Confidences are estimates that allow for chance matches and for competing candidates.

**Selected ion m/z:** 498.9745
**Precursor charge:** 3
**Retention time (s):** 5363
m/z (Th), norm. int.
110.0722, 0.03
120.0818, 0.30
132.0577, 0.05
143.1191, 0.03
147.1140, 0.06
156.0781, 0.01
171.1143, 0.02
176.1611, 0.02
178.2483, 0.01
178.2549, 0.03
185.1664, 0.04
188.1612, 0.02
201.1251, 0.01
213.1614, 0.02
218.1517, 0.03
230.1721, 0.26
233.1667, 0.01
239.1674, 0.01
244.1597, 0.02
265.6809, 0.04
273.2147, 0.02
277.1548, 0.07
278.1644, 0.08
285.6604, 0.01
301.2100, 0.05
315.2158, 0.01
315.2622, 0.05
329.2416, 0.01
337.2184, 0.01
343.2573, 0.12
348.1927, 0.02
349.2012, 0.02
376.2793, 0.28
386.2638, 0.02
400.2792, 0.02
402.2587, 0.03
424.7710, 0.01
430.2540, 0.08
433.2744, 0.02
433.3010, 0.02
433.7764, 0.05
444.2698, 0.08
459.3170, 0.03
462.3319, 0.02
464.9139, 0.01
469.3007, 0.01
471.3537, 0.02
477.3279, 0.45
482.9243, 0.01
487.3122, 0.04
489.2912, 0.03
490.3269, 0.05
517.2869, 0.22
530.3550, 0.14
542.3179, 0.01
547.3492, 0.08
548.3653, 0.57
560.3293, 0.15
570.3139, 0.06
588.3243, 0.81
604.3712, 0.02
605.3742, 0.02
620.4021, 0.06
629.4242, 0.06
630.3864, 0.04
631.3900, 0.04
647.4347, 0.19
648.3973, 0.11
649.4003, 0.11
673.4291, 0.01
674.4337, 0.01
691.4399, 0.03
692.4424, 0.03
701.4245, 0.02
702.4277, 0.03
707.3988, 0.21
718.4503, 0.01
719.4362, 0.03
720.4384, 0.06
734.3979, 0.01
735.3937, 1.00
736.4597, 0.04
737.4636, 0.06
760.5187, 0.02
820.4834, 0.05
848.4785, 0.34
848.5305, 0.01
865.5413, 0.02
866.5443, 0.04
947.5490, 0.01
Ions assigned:
376.2793	y1
477.3279	y2
239.1674	y2^2
548.3653	y3
647.4347	y4
760.5187	y5
301.2100	b1
430.2540	b2
517.2869	b3
588.3243	b4
735.3937	b5
848.4785	b6
947.5490	b7
459.3170	y2-18
530.3550	y3-18
265.6809	y3-18^2
629.4242	y4-18
315.2158	y4-18^2
570.3139	b4-18
273.2147	a1
402.2587	a2
489.2912	a3
560.3293	a4
707.3988	a5
820.4834	a6
143.1191	internal VA-28
171.1143	internal VA
185.1664	internal LV-28
213.1614	internal LV
120.0818	immonium F
230.1721	tag ion
Best candidate: [TMT6plex]-AESAFLVATK[TMT6plex]
Confidence: 99%
Elemental formula: C63[13C]8H117N13[15N]2O19
Precursor mass error: +10.5 ppm
Intensity explained: 73%
Bonds covered: 9 of 9
Precursor neutral mass: 1493.902 Da
Order not fixed by the main ion series: none

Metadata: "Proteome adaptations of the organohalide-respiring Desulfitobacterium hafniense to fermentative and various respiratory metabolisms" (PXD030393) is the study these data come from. Sample: Desulfitobacterium hafniense DCB-2. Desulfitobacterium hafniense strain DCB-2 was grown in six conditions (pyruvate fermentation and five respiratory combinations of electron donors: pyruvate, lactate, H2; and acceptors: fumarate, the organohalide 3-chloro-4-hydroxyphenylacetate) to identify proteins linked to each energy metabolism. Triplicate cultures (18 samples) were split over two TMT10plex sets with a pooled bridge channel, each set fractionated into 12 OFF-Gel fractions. Recorded for this sample: strain: DCB-2; material: cells; extract: OFF-Gel peptide fraction; fraction: 05. The proteins underwent trypsin digestion. Mass spectrometer: Orbitrap Fusion Lumos. Fragmentation method: HCD.